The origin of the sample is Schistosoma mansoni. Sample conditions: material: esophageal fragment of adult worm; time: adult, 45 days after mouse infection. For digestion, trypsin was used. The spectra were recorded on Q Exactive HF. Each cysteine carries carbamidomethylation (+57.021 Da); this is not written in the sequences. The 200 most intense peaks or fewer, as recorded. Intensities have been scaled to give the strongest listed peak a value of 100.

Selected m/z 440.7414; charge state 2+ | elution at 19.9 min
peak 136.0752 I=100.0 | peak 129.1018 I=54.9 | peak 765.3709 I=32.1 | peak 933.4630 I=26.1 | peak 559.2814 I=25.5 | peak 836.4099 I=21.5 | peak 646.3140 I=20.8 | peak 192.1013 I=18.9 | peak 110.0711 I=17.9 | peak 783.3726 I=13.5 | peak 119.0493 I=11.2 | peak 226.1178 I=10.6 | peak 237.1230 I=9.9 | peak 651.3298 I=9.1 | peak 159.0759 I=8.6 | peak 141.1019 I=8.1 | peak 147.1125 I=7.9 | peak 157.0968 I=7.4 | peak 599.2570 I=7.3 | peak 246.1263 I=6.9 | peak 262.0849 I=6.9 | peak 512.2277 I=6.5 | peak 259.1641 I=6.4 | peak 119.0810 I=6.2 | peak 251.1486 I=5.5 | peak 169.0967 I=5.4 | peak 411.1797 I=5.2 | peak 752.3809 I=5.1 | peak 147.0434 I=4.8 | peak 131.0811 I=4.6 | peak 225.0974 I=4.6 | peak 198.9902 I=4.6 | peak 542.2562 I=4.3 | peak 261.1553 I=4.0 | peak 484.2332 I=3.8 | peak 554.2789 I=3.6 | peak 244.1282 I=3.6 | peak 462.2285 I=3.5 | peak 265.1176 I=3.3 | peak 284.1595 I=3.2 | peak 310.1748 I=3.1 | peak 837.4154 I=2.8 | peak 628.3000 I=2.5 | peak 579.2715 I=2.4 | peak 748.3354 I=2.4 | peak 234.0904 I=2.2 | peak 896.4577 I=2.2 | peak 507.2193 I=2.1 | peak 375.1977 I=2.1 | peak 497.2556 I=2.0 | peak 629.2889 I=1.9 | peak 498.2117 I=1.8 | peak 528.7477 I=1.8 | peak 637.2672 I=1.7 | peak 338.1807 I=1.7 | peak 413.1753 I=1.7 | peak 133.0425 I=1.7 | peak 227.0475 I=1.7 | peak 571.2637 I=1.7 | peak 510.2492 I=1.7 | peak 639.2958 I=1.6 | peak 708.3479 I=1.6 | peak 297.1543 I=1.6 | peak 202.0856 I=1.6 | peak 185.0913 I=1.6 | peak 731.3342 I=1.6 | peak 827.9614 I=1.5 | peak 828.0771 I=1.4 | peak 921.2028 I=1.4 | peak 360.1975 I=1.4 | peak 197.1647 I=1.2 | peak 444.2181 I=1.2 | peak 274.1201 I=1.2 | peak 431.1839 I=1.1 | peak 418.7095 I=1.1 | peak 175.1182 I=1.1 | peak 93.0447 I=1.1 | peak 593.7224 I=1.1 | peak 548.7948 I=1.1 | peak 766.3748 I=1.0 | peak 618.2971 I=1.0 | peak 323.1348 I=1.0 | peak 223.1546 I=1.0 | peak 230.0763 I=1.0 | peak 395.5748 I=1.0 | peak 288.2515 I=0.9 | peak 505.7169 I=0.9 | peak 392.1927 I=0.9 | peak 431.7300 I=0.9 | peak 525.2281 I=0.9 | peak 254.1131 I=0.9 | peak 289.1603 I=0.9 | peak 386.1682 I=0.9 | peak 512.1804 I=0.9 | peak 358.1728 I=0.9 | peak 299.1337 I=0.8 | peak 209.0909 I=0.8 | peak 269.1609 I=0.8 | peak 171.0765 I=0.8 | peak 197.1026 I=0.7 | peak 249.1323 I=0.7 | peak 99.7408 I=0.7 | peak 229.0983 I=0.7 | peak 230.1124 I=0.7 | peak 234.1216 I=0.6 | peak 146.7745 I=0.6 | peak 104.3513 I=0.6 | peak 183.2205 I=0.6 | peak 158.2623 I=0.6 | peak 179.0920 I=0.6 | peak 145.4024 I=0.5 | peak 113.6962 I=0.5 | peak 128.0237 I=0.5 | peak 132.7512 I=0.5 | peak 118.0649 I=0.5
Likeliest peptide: KLEAEYK
Confidence in the match: fairly high
Mods: none; Calculated monoisotopic mass: 879.4702 Da; Intensity explained: 29%; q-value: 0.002; Measured neutral mass: 879.468 Da
Annotated peaks: 129.1018 y(1)-H2O, 136.0752 imm. Y, 147.1125 y(1), 310.1748 y(2), 431.7300 precursor-H2O^2+, 510.2492 y(4), 554.2789 b(5)-NH3, 639.2958 y(5), 752.3809 y(6)
Probably co-isolated: GVSAAPAGGPGHANR (3+), giving 157.0968 b(2), 175.1182 y(1), 244.1282 b(3), 289.1603 y(2), 360.1975 y(3), 497.2556 y(4), 651.3298 y(6), 708.3479 y(7), 765.3709 y(8), 836.4099 y(9), 933.4630 y(10)